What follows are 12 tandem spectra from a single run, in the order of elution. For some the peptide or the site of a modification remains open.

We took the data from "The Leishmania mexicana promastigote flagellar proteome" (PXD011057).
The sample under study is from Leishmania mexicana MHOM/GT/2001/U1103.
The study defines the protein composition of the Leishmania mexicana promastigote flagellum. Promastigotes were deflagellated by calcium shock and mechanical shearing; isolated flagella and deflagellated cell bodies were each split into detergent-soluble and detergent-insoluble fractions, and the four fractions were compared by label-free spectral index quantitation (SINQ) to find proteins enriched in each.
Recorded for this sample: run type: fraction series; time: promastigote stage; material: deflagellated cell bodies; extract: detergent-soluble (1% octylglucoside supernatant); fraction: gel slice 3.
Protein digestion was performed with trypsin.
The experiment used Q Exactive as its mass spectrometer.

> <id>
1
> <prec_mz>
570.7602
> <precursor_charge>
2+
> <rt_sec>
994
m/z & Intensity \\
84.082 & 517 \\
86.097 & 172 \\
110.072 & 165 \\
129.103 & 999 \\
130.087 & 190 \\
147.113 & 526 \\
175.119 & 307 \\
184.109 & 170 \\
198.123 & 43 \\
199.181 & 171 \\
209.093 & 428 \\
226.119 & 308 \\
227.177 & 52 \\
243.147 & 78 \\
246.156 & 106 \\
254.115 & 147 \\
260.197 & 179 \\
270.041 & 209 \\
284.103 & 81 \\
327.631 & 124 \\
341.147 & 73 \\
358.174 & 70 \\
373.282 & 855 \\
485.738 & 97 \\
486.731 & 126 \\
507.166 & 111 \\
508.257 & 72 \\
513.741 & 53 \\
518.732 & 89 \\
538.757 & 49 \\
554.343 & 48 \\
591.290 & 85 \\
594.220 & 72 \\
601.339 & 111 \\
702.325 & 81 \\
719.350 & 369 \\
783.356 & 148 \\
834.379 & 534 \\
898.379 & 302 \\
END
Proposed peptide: NKDQM[+15.9949]VM[+31.9898]AR, good
Chemical formula: C43H77N15O17S2 | Backbone bonds with an ion: 6 of 8
Labelled peaks: 84.082 = imm. K-NH3; 175.119 = y(1); 226.119 = b(2)-NH3; 243.147 = b(2); 246.156 = y(2); 341.147 = b(3)-NH3; 358.174 = b(3); 508.257 = y(4); 513.741 = y(8)^2; 719.350 = y(6)-CH4SO; 783.356 = y(6); 834.379 = y(7)-CH4SO; 898.379 = y(7)

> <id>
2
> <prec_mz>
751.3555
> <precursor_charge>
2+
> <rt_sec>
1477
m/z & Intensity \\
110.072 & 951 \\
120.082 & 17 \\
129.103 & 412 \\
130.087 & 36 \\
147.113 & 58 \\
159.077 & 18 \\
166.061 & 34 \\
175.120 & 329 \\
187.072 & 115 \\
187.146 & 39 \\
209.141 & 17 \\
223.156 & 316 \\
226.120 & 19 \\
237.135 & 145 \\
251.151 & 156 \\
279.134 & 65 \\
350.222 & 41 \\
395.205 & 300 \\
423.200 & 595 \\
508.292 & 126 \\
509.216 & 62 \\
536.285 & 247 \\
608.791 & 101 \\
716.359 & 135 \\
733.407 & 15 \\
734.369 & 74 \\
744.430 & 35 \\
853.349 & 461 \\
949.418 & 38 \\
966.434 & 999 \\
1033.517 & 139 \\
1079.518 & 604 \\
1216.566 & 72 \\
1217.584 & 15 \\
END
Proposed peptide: GEVHIITNEM[+31.9898]GNR, good
Chemical formula: C60H100N20O23S | Backbone bonds with an ion: 7 of 12 | Taxon: Leishmania mexicana
Labelled peaks: 110.072 = imm. H; 159.077 = a(2); 175.120 = y(1); 187.072 = b(2); 209.141 = internal VH-CO; 223.156 = internal HI-CO; 237.135 = internal VH; 251.151 = internal HI; 350.222 = internal VHI; 395.205 = a(4); 423.200 = b(4); 508.292 = a(5); 509.216 = y(4); 536.285 = b(5); 608.791 = y(10)^2; 853.349 = y(7); 966.434 = y(8); 1079.518 = y(9)

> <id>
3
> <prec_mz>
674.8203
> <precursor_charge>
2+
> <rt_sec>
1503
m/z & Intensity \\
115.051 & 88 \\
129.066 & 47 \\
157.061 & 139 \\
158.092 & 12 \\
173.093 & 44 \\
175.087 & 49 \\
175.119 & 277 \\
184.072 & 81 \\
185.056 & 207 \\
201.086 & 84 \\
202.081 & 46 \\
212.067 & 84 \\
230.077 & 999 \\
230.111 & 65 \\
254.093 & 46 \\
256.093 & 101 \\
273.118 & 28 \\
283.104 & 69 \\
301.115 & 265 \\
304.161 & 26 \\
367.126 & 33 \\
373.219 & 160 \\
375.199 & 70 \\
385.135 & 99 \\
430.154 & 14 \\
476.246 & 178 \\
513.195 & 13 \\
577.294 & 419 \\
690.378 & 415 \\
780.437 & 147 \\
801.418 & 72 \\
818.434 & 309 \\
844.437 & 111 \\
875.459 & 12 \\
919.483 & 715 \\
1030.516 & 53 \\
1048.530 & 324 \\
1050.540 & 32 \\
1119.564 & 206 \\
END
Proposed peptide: N[+0.9840]NAETQLTTAER, tentative or NN[+0.9840]AETQLTTAER, tentative
The doubt is over which residue is modified.
Labelled peaks (first sequence): 158.092 = y(1)-NH3; 173.093 = internal TA; 175.119 = y(1); 201.086 = internal AE; 202.081 = a(2); 212.067 = b(2)-H2O; 230.077 = b(2); 273.118 = a(3); 283.104 = b(3)-H2O; 301.115 = b(3); 304.161 = y(2); 375.199 = y(3); 430.154 = b(4); 476.246 = y(4); 513.195 = b(5)-H2O; 577.294 = y(5); 690.378 = y(6); 801.418 = y(7)-NH3; 818.434 = y(7); 919.483 = y(8); 1030.516 = y(9)-H2O; 1048.530 = y(9); 1119.564 = y(10)

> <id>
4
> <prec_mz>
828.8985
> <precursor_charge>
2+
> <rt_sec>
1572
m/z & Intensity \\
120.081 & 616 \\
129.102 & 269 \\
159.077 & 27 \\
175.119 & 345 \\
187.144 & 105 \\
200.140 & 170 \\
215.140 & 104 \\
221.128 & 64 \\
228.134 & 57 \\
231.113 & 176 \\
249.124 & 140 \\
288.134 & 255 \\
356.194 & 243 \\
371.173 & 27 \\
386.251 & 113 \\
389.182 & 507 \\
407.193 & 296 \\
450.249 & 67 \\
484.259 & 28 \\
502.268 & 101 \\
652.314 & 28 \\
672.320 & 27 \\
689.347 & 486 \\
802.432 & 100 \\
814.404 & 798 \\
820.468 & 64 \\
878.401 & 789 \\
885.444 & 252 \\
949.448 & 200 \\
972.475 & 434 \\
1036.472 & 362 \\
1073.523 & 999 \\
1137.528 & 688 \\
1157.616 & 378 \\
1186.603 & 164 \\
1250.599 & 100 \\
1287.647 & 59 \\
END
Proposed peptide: GTFTITSAPESDM[+15.9949]KR, firm
Chemical formula: C69H113N19O26S | Backbone bonds with an ion: 9 of 14 | Taxon: Leishmania mexicana | Termini: one end was not made by the enzyme
Labelled peaks: 120.081 = imm. F; 159.077 = b(2); 175.119 = y(1); 187.144 = internal TI-CO; 215.140 = internal TI; 221.128 = internal TF-CO; 231.113 = internal TF-H2O; 249.124 = internal TF; 288.134 = b(3)-H2O; 386.251 = y(3)-CH4SO; 389.182 = b(4)-H2O; 407.193 = b(4); 450.249 = y(3); 502.268 = b(5)-H2O; 652.314 = y(5); 814.404 = y(7)-CH4SO; 878.401 = y(7); 885.444 = y(8)-CH4SO; 949.448 = y(8); 972.475 = y(9)-CH4SO; 1036.472 = y(9); 1073.523 = y(10)-CH4SO; 1137.528 = y(10); 1186.603 = y(11)-CH4SO; 1250.599 = y(11); 1287.647 = y(12)-CH4SO

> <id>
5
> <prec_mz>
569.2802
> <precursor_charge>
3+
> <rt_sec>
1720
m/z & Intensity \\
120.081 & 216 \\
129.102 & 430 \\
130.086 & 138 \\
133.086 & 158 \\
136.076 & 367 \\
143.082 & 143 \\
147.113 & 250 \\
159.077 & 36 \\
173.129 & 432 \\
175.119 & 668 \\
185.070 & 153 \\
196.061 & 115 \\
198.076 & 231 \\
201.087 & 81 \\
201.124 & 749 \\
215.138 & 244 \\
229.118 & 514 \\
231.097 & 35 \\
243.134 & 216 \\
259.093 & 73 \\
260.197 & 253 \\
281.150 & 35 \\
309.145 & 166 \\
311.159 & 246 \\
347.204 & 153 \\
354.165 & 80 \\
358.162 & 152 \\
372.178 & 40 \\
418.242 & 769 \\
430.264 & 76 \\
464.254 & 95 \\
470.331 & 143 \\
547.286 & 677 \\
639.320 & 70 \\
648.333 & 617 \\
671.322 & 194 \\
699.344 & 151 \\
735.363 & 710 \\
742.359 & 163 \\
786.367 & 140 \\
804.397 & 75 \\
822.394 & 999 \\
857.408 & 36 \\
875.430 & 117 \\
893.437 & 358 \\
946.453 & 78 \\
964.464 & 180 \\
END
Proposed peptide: VQ[+0.9840]ELEAAAASSTEAATR, firm
Chemical formula: C69H116N20O30 | Backbone bonds with an ion: 12 of 16 | Taxon: Leishmania mexicana
Labelled peaks: 143.082 = internal AA; 159.077 = internal AS; 175.119 = y(1); 201.087 = internal EA; 201.124 = a(2); 215.138 = internal EL-CO; 229.118 = b(2); 231.097 = internal TE; 243.134 = internal EL; 259.093 = internal Q[+0.9840]E; 347.204 = y(3); 354.165 = internal Q[+0.9840]EL-H2O; 358.162 = b(3); 372.178 = internal Q[+0.9840]EL; 418.242 = y(4); 547.286 = y(5); 648.333 = y(6); 671.322 = b(6); 735.363 = y(7); 742.359 = b(7); 804.397 = y(8)-H2O; 822.394 = y(8); 875.430 = y(9)-H2O; 893.437 = y(9); 946.453 = y(10)-H2O; 964.464 = y(10)

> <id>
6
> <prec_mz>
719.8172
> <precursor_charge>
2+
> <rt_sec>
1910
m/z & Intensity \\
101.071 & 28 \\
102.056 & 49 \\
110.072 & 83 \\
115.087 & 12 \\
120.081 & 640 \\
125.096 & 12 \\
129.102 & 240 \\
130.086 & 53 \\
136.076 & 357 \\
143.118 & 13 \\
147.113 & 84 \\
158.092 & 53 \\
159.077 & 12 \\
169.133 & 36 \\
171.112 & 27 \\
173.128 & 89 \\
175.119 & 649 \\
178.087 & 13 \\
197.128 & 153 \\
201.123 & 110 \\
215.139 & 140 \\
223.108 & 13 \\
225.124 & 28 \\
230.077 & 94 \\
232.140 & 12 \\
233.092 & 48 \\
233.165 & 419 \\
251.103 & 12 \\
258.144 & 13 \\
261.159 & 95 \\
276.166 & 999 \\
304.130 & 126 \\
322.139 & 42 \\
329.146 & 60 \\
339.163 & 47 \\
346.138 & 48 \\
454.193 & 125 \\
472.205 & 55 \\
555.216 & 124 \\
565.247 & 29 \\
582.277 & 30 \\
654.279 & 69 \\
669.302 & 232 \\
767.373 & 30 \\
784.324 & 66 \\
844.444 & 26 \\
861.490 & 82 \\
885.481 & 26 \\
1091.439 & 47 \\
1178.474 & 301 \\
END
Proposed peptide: FISGSYDSPM[+31.9898]FR, fair
Labelled peaks: 120.081 = imm. F; 136.076 = imm. Y; 158.092 = y(1)-NH3; 173.128 = internal IS-CO; 175.119 = y(1); 201.123 = internal IS; 223.108 = internal SY-CO; 233.092 = internal SY-H2O; 233.165 = a(2); 251.103 = internal SY; 258.144 = internal ISG; 261.159 = b(2); 565.247 = y(4)-NH3; 582.277 = y(4); 669.302 = y(5); 784.324 = y(6); 1091.439 = y(9); 1178.474 = y(10)

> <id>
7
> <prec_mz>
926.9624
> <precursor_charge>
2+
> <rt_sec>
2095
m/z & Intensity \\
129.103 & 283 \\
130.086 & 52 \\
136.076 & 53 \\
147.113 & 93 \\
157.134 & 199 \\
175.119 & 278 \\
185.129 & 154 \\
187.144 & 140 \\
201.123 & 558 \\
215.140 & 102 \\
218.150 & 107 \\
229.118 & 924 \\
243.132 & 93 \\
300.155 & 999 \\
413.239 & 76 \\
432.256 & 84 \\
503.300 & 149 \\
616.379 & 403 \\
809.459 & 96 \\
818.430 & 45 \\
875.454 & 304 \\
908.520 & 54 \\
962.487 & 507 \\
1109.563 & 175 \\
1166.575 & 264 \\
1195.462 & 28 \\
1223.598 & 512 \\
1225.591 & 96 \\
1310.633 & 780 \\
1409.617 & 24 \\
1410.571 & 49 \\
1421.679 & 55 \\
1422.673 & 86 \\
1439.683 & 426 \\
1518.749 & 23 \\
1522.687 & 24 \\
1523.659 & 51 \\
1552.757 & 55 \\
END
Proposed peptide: DLALESGGFSGSDIAGTVR as its M+1 isotope, firm
Chemical formula: C78H126N22O30 | Backbone bonds with an ion: 14 of 18 | Taxon: Leishmania mexicana
Labelled peaks: 157.134 = internal LA-CO; 175.119 = y(1); 185.129 = internal LA; 201.123 = a(2); 215.140 = internal LE-CO; 229.118 = b(2); 243.132 = internal LE; 300.155 = b(3); 413.239 = b(4); 432.256 = y(4); 503.300 = y(5); 616.379 = y(6); 818.430 = y(8); 875.454 = y(9); 962.487 = y(10); 1109.563 = y(11); 1166.575 = y(12); 1223.598 = y(13); 1310.633 = y(14); 1421.679 = y(15)-H2O; 1422.673 = y(15)-H2O+i; 1439.683 = y(15); 1552.757 = y(16)

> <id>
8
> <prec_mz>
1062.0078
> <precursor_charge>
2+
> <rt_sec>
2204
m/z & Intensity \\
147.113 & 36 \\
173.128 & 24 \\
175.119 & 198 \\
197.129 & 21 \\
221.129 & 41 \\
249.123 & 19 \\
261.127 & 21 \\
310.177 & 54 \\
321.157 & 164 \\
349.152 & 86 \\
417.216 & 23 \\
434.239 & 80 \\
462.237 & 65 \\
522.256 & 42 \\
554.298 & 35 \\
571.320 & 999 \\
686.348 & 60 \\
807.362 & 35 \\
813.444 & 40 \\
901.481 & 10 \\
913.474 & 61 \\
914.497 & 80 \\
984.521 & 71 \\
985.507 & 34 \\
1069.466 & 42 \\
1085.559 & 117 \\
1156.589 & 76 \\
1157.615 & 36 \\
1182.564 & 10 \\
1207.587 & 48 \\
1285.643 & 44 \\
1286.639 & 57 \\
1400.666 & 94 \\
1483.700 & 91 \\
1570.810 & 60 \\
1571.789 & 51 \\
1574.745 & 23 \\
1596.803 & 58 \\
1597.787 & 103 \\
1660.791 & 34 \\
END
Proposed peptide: GSGFILM[+15.9949]DEATANIDPALDR as its M+1 isotope, firm
Chemical formula: C90H144N24O33S | Backbone bonds with an ion: 11 of 19
Labelled peaks: 175.119 = y(1); 261.127 = internal LM[+15.9949]; 321.157 = a(4); 349.152 = b(4); 434.239 = a(5); 462.237 = b(5); 554.298 = y(5)-NH3; 571.320 = y(5); 686.348 = y(6); 913.474 = y(8); 984.521 = y(9); 1085.559 = y(10); 1156.589 = y(11); 1285.643 = y(12); 1286.639 = y(12)+i; 1400.666 = y(13); 1483.700 = y(14)-CH4SO; 1660.791 = y(15)

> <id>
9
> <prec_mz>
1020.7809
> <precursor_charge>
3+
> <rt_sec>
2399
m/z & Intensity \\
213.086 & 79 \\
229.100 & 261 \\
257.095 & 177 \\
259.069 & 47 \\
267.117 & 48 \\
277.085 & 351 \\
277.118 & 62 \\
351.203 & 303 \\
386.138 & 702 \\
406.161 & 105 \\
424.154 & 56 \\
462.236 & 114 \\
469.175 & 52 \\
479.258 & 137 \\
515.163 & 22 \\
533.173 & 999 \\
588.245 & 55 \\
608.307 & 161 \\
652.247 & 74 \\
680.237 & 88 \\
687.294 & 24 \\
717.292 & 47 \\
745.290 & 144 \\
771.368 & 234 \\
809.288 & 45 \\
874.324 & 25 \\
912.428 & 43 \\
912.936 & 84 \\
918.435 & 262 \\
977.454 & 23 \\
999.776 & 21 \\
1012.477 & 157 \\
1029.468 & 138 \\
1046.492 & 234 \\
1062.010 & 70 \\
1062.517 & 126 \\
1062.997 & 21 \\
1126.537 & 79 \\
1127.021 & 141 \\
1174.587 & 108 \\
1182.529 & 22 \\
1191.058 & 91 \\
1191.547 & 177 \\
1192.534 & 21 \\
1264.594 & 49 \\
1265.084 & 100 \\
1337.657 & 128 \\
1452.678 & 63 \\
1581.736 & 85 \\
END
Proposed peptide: C[+39.9949]LEM[+15.9949]FEEVAENKEDYKQFYEQFGK, fair
Labelled peaks: 229.100 = a(2); 257.095 = b(2); 277.085 = internal EM[+15.9949]; 277.118 = internal FE; 351.203 = y(3); 386.138 = b(3); 406.161 = internal FEE; 424.154 = internal EM[+15.9949]F; 462.236 = y(4)-NH3; 469.175 = b(4)-CH4SO; 479.258 = y(4); 515.163 = b(4)-H2O; 533.173 = b(4); 608.307 = y(5); 652.247 = a(5); 680.237 = b(5); 745.290 = b(6)-CH4SO; 771.368 = y(6); 809.288 = b(6); 874.324 = b(7)-CH4SO; 912.428 = y(14)^2; 912.936 = y(14)^2+i; 918.435 = y(7); 1012.477 = y(16)^2; 1029.468 = y(8)-NH3; 1046.492 = y(8); 1062.010 = y(17)^2; 1062.517 = y(17)^2+i; 1126.537 = y(18)^2; 1174.587 = y(9); 1182.529 = y(19)-NH3^2; 1191.058 = y(19)^2; 1264.594 = y(20)^2; 1337.657 = y(10); 1452.678 = y(11); 1581.736 = y(12)

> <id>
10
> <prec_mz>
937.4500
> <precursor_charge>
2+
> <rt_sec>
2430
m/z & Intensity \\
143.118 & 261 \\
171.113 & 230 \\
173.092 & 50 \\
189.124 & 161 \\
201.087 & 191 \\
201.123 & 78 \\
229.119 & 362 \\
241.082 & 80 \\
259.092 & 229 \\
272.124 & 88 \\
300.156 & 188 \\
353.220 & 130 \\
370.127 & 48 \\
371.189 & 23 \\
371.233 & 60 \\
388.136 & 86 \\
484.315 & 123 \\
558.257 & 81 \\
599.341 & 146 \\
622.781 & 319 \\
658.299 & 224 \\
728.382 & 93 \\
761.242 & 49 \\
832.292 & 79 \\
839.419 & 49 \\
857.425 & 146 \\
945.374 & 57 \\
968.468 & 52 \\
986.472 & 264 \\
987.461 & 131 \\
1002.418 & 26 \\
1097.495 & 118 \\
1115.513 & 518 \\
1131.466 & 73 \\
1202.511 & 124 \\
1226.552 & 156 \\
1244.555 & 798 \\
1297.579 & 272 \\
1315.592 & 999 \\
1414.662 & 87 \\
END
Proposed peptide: LGLSLDEEEEEAVEAAVA, firm
Chemical formula: C79H128N18O34 | Backbone bonds with an ion: 12 of 17 | Taxon: Leishmania mexicana | Termini: one end was not made by the enzyme
Labelled peaks: 143.118 = a(2); 171.113 = b(2); 173.092 = internal EA-CO; 189.124 = y(2); 201.087 = internal EA; 201.123 = internal LS; 229.119 = internal LD; 241.082 = internal EE-H2O; 259.092 = internal EE; 272.124 = internal EAA; 300.156 = internal EAV; 353.220 = b(4)-H2O; 370.127 = internal EEE-H2O; 371.233 = b(4); 388.136 = internal EEE; 484.315 = b(5); 599.341 = b(6); 728.382 = b(7); 839.419 = b(8)-H2O; 857.425 = b(8); 968.468 = b(9)-H2O; 986.472 = b(9); 1097.495 = b(10)-H2O; 1115.513 = b(10); 1226.552 = b(11)-H2O; 1244.555 = b(11); 1297.579 = b(12)-H2O; 1315.592 = b(12); 1414.662 = b(13)

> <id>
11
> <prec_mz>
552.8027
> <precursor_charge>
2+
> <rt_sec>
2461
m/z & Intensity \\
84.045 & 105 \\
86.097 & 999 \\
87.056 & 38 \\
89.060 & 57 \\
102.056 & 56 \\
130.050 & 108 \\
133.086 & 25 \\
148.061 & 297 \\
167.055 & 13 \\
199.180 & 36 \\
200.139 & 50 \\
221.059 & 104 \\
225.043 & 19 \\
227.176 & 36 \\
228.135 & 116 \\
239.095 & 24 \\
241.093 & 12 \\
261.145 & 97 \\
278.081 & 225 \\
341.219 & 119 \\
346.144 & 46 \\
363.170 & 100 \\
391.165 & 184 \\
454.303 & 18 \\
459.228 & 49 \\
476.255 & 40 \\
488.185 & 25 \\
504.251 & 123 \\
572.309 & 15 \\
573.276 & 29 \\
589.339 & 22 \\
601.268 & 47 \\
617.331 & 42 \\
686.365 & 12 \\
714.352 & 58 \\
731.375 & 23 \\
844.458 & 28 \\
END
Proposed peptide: M[+31.9898]GGILLNLIE, good
Chemical formula: C48H85N11O16S | Backbone bonds with an ion: 8 of 9 | Taxon: Leishmania mexicana
Labelled peaks: 84.045 = imm. E-H2O; 86.097 = imm. L/I; 87.056 = imm. N; 102.056 = imm. E; 130.050 = y(1)-H2O; 148.061 = y(1); 199.180 = internal IL-CO; 200.139 = internal LN-CO; 221.059 = b(2); 227.176 = internal IL; 228.135 = internal LN; 261.145 = y(2); 278.081 = b(3); 341.219 = internal LLN; 363.170 = a(4); 391.165 = b(4); 454.303 = internal ILLN; 476.255 = a(5); 504.251 = b(5); 589.339 = a(6); 617.331 = b(6); 714.352 = b(7)-NH3; 731.375 = b(7); 844.458 = b(8)

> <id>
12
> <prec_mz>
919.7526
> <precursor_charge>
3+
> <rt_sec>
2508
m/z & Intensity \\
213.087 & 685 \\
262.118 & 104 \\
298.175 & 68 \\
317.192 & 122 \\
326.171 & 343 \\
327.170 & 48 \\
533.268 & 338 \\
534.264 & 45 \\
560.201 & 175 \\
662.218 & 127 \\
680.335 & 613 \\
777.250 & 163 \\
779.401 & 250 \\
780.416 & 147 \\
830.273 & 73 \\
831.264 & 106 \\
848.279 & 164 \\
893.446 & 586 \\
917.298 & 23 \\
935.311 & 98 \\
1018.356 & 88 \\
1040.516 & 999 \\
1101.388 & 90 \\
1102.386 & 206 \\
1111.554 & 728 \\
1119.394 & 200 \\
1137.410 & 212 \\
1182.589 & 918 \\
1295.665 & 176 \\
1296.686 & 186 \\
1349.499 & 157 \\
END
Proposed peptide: N[+0.9840]GSC[+57.0215]NQDASTTPDLLAAFNVFSEAAR, good
Chemical formula: C115H177N33O44S | Backbone bonds with an ion: 15 of 25 | Taxon: Leishmania mexicana
Labelled peaks: 213.087 = internal PD; 262.118 = internal FN; 317.192 = y(3); 326.171 = internal PDL; 533.268 = y(5); 662.218 = b(6); 680.335 = y(6); 777.250 = b(7); 779.401 = y(7); 830.273 = b(8)-H2O; 831.264 = b(8)-NH3; 848.279 = b(8); 893.446 = y(8); 917.298 = b(9)-H2O; 935.311 = b(9); 1018.356 = b(10)-H2O; 1040.516 = y(9); 1111.554 = y(10); 1119.394 = b(11)-H2O; 1137.410 = b(11); 1182.589 = y(11); 1295.665 = y(12); 1349.499 = b(13)